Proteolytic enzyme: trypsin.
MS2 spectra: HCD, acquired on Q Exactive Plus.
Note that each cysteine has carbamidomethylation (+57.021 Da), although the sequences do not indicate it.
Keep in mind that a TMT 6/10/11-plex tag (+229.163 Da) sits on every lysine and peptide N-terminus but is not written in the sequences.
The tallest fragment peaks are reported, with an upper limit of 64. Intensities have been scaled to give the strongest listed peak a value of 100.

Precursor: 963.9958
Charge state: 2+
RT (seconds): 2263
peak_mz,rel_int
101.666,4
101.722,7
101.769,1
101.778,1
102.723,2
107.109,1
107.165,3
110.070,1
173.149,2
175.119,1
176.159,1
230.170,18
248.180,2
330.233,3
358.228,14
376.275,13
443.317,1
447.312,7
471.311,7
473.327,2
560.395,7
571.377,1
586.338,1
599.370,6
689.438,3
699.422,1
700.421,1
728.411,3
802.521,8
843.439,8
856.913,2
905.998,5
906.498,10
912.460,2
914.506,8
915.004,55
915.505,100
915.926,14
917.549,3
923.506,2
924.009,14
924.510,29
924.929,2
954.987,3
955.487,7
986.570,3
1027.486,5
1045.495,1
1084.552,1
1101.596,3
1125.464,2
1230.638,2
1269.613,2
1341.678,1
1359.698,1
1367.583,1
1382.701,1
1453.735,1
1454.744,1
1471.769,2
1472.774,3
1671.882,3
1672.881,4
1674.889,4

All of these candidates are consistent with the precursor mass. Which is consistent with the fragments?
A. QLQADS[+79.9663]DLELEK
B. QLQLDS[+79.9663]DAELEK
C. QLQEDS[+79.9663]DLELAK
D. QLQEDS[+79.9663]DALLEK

Selected: C, QLQEDS[+79.9663]DLELAK.

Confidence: firm
Peak labels: 915.505 precursor-H3PO4++ iso1; 915.004 precursor-H3PO4++; 230.170 whole tag; 358.228 b1+; 376.275 y1+; 802.521 y5+; 843.439 b5+; 447.312 y2+; 560.395 y3+; 471.311 b2+; 955.487 precursor-NH3++; 599.370 b3+; 1027.486 b7-H3PO4+; 728.411 b4+; 330.233 a1+; 986.570 y7-H3PO4+; 954.987 precursor-H2O++; 1472.774 y11-H3PO4+ iso1; 1101.596 y8-H3PO4+; 917.549 y6+; 689.438 y4+; 912.460 b6-H3PO4+; 1269.613 b9-H3PO4+; 1471.769 y11-H3PO4+; 1230.638 y9-H3PO4+; 1125.464 b7+; 1382.701 b10-H3PO4+; 1454.744 b11-H3PO4+ iso1; 443.317 a2+; 1453.735 b11-H3PO4+; 1084.552 y7+; 700.421 a4+; 1367.583 b9+; 571.377 a3+